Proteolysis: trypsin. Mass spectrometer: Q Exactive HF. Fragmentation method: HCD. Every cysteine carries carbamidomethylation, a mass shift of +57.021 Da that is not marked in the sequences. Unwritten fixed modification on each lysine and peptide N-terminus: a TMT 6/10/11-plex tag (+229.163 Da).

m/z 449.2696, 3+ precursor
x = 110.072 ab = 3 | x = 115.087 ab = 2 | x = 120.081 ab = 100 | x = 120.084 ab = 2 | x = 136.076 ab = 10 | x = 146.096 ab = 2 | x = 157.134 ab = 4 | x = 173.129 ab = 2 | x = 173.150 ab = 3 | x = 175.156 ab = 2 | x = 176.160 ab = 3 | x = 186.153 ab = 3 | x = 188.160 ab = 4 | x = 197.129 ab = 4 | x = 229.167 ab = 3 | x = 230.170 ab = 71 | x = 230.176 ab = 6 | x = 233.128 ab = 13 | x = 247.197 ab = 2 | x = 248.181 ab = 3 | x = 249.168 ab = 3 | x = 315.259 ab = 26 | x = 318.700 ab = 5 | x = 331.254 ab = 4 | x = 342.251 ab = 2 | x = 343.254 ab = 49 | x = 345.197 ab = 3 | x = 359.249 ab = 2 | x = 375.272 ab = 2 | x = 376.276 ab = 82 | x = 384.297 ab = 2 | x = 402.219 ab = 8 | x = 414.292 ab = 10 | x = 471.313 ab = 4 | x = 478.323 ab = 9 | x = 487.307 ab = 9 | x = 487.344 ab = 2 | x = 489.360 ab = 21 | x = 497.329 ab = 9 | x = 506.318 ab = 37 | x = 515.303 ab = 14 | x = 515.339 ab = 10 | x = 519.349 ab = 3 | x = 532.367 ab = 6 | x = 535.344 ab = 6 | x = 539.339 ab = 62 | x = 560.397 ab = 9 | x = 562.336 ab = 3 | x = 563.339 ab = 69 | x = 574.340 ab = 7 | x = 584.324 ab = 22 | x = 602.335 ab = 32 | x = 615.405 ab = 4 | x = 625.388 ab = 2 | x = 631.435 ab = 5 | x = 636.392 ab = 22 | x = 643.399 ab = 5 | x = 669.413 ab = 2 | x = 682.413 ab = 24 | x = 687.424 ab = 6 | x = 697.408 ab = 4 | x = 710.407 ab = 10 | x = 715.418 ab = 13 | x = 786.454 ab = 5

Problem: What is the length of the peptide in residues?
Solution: 7 residues long.

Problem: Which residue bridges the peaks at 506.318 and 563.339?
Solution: The two peaks differ by 57.021; this matches glycine (G), residue mass 57.021.

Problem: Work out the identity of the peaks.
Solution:
376.276 y1
539.339 y2
636.392 y3
318.700 y3²⁺
343.254 b1
506.318 b2
563.339 b3
710.407 b4
359.249 y1-NH3
315.259 a1
478.323 a2
535.344 a3
682.413 a4
120.081 immonium F
136.076 immonium Y
230.170 intact tag

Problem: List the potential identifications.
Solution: LYGFPYK
Certainty: 99%